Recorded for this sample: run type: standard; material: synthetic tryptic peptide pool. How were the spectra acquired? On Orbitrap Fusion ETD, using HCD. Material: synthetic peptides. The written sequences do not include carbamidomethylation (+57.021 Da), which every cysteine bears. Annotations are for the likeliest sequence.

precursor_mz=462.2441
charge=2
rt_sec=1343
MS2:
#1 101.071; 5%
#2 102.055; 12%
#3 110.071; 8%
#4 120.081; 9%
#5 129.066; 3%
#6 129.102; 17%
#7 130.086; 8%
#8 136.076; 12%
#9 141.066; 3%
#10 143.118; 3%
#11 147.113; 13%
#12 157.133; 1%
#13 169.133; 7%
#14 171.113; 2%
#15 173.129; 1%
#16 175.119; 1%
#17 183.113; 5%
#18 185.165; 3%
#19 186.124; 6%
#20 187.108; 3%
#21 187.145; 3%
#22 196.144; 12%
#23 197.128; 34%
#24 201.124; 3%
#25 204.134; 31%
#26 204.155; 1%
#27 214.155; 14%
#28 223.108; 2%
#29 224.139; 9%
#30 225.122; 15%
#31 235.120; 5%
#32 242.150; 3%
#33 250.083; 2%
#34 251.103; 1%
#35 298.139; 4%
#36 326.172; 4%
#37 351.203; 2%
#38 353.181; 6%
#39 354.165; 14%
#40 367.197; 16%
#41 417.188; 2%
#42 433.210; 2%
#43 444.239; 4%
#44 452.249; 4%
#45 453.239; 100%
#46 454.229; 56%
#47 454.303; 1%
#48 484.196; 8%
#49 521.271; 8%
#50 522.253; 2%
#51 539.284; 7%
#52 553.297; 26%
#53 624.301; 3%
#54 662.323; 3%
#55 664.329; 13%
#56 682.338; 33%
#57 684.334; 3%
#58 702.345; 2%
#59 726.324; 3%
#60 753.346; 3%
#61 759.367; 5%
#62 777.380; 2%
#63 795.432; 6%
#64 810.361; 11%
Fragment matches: 147.11 [y1 +K]; 204.13 [y2 +G]; 367.20 [y3 +Y]; 454.23 [y4 +S]; 553.30 [y5 +V]; 682.34 [y6 +E]; 795.43 [y7 +L]; 242.15 [b2 +QL]; 777.38 [b7]; 129.10 [y1-H2O]; 130.09 [y1-NH3]; 186.12 [y2-H2O]; 187.11 [y2-NH3]; 664.33 [y6-H2O]; 224.14 [b2-H2O]; 225.12 [b2-NH3]; 353.18 [b3-H2O]; 354.17 [b3-NH3]; 452.25 [b4-H2O]; 539.28 [b5-H2O]; 702.35 [b6-H2O]; 759.37 [b7-H2O]; 101.07 [a1]; 214.16 [a2]; 453.24 [precursor-H2O++]; 223.11 [int SY-CO]; 251.10 [int SY]; 102.06 [immonium E]; 136.08 [immonium Y]
Top candidate: QLEVSYGK - high, 99%
PTMs: none
Molecular formula: C41H66N10O14
Monoisotopic mass: 922.4760 Da
Matched intensity: 72%
Bonds covered: 7 of 7
Precursor neutral mass: 922.474 Da
Cleavage: one end was not made by the enzyme